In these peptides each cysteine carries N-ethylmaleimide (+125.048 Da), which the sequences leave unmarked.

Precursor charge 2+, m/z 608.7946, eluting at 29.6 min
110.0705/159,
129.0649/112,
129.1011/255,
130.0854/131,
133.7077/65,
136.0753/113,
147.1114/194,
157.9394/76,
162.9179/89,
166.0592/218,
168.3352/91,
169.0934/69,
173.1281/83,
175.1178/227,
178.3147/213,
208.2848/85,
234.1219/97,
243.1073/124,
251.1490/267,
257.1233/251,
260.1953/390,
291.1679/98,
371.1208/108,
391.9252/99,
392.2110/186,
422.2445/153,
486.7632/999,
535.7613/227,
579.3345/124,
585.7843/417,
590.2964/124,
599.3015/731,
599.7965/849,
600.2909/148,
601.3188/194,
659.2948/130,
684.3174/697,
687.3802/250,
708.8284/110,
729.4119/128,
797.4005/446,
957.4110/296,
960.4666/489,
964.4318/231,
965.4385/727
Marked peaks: y1 at 147.1114, y3 at 291.1679, y4 at 392.2110, y6 at 684.3174, y7 at 797.4005, y8 at 960.4666, b2 at 129.0649, b3 at 257.1233, y1-H2O at 129.1011, y1-NH3 at 130.0854, y9-H2O++ at 535.7613, b9-H2O at 965.4385, p-H2O++ at 599.7965, p-NH3++ at 600.2909, imm. Y at 136.0753
What it could be:
1. AGQYIYETGSK: secure, 99%
Elemental formula: C54H81N13O19
Matched intensity: 44%
Cleavages seen: 7 of 10
Observed mass: 1215.575 Da

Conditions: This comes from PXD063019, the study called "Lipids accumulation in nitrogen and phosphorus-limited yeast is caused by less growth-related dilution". Organisms in this study: Yarrowia lipolytica and Rhodotorula toruloides. Conditions of this sample: strain: IFO0880; material: cells; method: label-free data-dependent acquisition, Orbitrap Fusion Lumos. Proteolysis: trypsin. Note that fragmentation was by HCD.